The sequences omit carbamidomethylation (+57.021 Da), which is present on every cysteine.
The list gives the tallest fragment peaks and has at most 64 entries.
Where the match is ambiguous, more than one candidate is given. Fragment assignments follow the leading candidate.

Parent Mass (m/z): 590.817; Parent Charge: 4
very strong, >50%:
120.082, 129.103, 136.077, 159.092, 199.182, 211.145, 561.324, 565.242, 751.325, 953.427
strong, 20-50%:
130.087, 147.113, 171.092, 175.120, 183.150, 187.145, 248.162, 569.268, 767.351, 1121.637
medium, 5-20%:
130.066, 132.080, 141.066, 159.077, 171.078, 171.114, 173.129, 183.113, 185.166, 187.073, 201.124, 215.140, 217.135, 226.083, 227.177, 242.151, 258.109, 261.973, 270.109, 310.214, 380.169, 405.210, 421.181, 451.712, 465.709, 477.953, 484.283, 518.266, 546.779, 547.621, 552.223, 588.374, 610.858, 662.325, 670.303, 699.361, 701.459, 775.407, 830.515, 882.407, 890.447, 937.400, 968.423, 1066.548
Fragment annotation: 147.113: y1 +K | 248.162: y2 +T | 588.374: y6 | 701.459: y7 +I | 484.283: y9^2 +HE | 1121.637: y11 +PG | 561.324: y11^2 | 610.858: y12^2 +V | 380.169: b3 +NQH | 552.223: b5 +GD | 767.351: b7 +SK | 465.709: b8^2 +Y | 129.103: y1-H2O | 130.087: y1-NH3 | 226.083: b2-NH3 | 242.151: int IAG | 310.214: int PLV | 136.077: imm(Y)
Sequence: NQHGDSKYPLVPGHEIAGIVTK
Posterior probability: 99%
Elemental formula: C105H166N30O32
Monoisotopic mass: 2359.2284 Da
Precursor neutral mass: 2359.239 Da
Residues the ladder does not order: N1-H3, G4-D5, S6-K7, P9-L10, P12-G13, H14-E15, A17-V20

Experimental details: Sample source (organism): Arabidopsis thaliana. Recorded for this sample: strain: Col-0; genotype: wild type; material: seedlings (cotyledons); treatment: lincomycin; time: 6 days after sowing; extract: soluble protein fraction. Protease: trypsin. The spectra were recorded on Q Exactive.